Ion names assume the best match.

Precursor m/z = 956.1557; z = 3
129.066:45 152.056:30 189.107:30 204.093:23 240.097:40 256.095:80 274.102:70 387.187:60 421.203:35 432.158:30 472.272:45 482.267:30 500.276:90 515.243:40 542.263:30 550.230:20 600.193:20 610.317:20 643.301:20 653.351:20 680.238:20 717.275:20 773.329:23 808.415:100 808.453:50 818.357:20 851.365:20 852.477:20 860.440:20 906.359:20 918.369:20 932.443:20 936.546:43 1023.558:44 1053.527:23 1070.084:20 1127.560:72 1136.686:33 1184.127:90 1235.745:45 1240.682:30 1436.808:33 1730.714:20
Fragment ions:
610.317 y5
808.415 y7
1023.558 y9
1127.560 y21^2
274.102 b3
387.187 b4
500.276 b5
653.351 y12-NH3^2
256.095 b3-H2O
482.267 b5-H2O
515.243 internal-PTTNT
Peptide call: GSEILIDDNSEVSANSVISKPTTNTFK
Confidence in the match: fairly confident
Modified residues: none
Theoretical neutral mass: 2865.4244 Da
Precursor error: +7.3 ppm
Explained intensity: 40%
Bonds covered: 7 of 26
Protein match: Bifunctional DNA-directed RNA polymerase subunit beta-beta' (rpoBC, Q9ZK23)
Organism: Helicobacter pylori
Residues whose order the peaks leave open: G1-E3, D7-I18, S19-K20, P21-T22, T23-K27

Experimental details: Sample details: organism: Helicobacter pylori. Proteins were subjected to digestion with trypsin.